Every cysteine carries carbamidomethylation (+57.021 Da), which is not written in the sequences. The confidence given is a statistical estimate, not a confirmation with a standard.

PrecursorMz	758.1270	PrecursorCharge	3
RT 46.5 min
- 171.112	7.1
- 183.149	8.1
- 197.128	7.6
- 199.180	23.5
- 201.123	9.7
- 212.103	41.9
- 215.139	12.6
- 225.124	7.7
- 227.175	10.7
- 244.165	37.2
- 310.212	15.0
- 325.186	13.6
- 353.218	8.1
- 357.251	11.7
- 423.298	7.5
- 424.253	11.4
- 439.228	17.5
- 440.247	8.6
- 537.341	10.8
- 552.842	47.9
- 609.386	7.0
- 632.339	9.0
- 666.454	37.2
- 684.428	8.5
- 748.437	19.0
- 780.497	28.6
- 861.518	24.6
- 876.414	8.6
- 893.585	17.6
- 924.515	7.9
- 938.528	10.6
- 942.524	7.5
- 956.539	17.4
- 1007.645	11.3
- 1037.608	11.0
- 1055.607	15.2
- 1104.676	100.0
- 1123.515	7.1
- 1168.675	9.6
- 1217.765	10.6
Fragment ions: y2 +PK = 244.165; y3 +L = 357.251; y6 +PVL = 666.454; y7 +N = 780.497; y8 +I = 893.585; y10 +PN = 1104.676; y10^2+ = 552.842; y11 +L = 1217.765; y11^2+ = 609.386; b2 +LL = 227.175; b7 = 684.428; b11 = 956.539; b12 +V = 1055.607; b4-18 = 353.218; b11-18 = 938.528; b12-18 = 1037.608; a2 = 199.180; int(PV) = 197.128; int(LS) = 201.123; int(PN) = 212.103; int(TI) = 215.139; int(VLP) = 310.212; int(LPN) = 325.186; int(PVLL) = 423.298; int(VLPN) = 424.253; int(PNIN) = 439.228
Interpretation: LLSGVTIASGGVLPNINPVLLPK (confident, 99%)
Modifications: none | Formula: C105H182N26O29 | Theoretical neutral mass: 2271.3566 Da | Backbone bonds with an ion: 10 of 22 | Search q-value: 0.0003 | Observed mass: 2271.359 Da | Order not shown by the fragments: S3-I7, A8-G11, P14-N15, P18-L20, P22-K23

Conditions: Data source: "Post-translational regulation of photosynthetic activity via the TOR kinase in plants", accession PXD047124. In terms of species, the sample is from Nicotiana benthamiana. Experimental condition: material: leaf. The proteins were cleaved with trypsin. Spectra from Q Exactive, fragmentation method HCD.